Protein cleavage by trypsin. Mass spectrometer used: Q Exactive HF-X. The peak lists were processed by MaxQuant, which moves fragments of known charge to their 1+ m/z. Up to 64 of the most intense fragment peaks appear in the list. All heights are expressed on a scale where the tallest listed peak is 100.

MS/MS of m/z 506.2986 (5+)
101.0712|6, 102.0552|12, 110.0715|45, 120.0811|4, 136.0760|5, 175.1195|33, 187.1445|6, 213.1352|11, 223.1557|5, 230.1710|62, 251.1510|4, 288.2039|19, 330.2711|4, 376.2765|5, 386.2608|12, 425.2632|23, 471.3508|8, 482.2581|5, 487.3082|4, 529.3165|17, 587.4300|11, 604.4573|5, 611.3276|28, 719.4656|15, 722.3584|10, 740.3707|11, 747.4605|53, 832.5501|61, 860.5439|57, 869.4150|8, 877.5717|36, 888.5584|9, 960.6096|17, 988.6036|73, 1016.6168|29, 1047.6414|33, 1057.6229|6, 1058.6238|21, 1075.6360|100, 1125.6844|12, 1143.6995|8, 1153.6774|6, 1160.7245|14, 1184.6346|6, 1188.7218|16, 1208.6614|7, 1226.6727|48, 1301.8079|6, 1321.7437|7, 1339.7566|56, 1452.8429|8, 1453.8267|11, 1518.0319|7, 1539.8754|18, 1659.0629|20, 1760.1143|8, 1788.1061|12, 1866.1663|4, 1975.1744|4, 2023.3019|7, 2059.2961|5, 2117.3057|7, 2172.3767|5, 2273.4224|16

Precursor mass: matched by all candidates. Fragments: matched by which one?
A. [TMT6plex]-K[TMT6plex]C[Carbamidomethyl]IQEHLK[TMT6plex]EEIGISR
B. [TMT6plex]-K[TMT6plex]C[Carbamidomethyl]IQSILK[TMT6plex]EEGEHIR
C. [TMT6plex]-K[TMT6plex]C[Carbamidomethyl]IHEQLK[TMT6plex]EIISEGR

B, that is, [TMT6plex]-K[TMT6plex]C[Carbamidomethyl]IQSILK[TMT6plex]EEGEHIR. The counts of b and y ions that match are 7 for A, 20 for B and 5 for C.

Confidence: 99%
Annotated peaks: 175.1195: y1, 288.2039: y2, 425.2632: y3, 213.1352: y3^2+, 611.3276: y5, 740.3707: y6, 869.4150: y7, 1226.6727: y8, 1339.7566: y9, 1452.8429: y10, 1539.8754: y11, 587.4300: b1, 747.4605: b2, 860.5439: b3, 988.6036: b4, 1075.6360: b5, 1188.7218: b6, 1301.8079: b7, 1659.0629: b8, 1788.1061: b9, 722.3584: y6-18, 1208.6614: y8-18, 1321.7437: y9-18, 1057.6229: b5-18, 529.3165: b5-18^2+, 719.4656: a2, 832.5501: a3, 960.6096: a4, 1047.6414: a5, 1160.7245: a6, 1760.1143: a9, 223.1557: internal HI-28, 251.1510: internal HI, 471.3508: internal LK[TMT6plex], 487.3082: internal K[TMT6plex]E, 101.0712: imm. Q, 102.0552: imm. E, 110.0715: imm. H, 230.1710: tag ion